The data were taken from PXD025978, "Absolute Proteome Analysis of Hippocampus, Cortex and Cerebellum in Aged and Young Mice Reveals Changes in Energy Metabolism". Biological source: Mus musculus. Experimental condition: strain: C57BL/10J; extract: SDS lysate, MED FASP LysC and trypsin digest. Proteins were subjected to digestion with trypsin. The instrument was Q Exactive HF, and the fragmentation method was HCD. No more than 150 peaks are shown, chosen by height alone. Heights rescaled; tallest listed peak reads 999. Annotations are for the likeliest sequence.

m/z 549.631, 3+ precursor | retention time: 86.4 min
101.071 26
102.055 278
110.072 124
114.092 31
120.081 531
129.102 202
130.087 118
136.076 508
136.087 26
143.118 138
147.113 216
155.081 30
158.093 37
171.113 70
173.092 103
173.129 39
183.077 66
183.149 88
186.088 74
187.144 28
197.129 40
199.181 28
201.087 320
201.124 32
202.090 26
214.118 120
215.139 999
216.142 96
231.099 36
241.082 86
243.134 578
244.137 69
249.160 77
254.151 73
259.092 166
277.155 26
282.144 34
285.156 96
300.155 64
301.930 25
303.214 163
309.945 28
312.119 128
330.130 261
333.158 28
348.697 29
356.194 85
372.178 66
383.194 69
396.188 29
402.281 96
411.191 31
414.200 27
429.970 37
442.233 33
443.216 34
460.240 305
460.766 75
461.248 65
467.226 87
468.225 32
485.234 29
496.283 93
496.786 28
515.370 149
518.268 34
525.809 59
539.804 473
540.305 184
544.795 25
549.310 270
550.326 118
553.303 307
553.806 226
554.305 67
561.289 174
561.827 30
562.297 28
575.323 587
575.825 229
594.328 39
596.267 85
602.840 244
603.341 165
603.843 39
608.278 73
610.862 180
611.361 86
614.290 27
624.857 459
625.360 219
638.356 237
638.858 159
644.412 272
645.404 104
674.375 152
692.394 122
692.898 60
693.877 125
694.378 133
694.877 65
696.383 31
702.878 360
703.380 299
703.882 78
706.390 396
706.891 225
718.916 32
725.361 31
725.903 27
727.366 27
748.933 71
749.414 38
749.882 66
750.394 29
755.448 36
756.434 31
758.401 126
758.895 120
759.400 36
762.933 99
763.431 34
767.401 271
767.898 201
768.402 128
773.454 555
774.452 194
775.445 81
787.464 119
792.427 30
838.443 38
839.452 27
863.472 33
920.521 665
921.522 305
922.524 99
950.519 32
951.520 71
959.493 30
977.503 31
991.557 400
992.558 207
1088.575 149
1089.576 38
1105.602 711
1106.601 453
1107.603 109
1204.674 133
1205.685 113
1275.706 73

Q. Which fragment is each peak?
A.
- E immonium, 102.055
- F immonium, 120.081
- y1-H2O, 129.102
- y1-NH3, 130.087
- int(AV-CO), 143.118
- y1, 147.113
- int(NA-CO), 158.093
- int(AV), 171.113
- int(EA-CO), 173.092
- int(EA-H2O), 183.077
- int(NA), 186.088
- int(EA), 201.087
- int(EA) iso1, 202.090
- int(VN), 214.118
- a2, 215.139
- a2 iso1, 216.142
- int(EE-CO), 231.099
- int(EE-H2O), 241.082
- b2, 243.134
- b2 iso1, 244.137
- int(EE), 259.092
- int(EAV-H2O), 282.144
- int(AVN), 285.156
- int(EAV), 300.155
- y2, 303.214
- int(EEA-H2O), 312.119
- int(EEA), 330.130
- int(NAF), 333.158
- int(AVNA), 356.194
- b3, 372.178
- y3, 402.281
- int(EAVN), 414.200
- b4, 443.216
- y7++, 460.766
- y8++, 496.283
- y8++ iso1, 496.786
- y4, 515.370
- y9-NH3++, 544.795
- y9++, 553.303
- y9++ iso1, 553.806
- y9++ iso2, 554.305
- y10-NH3++, 594.328
- y10++, 602.840
- y10++ iso1, 603.341
- y10++ iso2, 603.843
- y11++, 638.356
- y11++ iso1, 638.858
- y5, 644.412
- y12-H2O++, 693.877
- y12-H2O++ iso1, 694.378
- y12-H2O++ iso2, 694.877
- y12++, 702.878
- y12++ iso1, 703.380
- y12++ iso2, 703.882
- b7, 727.366
- y6-H2O, 755.448
- y6-NH3, 756.434
- y13-H2O++, 758.401
- y13++, 767.401
- y13++ iso1, 767.898
- y13++ iso2, 768.402
- y6, 773.454
- y6 iso1, 774.452
- y7, 920.521
- y7 iso1, 921.522
- y7 iso2, 922.524
- y8, 991.557
- y8 iso1, 992.558
- y9-NH3, 1088.575
- y9-NH3 iso1, 1089.576
- y9, 1105.602
- y9 iso1, 1106.601
- y9 iso2, 1107.603
- y10, 1204.674
- y10 iso1, 1205.685
- y11, 1275.706

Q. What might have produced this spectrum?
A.
1) IEEAVNAFEELVRK	confident
Probably mixed in: RREPLPSLEAVYLITPSEK [z=4] - y4 460.240, y5 561.289, y6 674.375, y8 950.519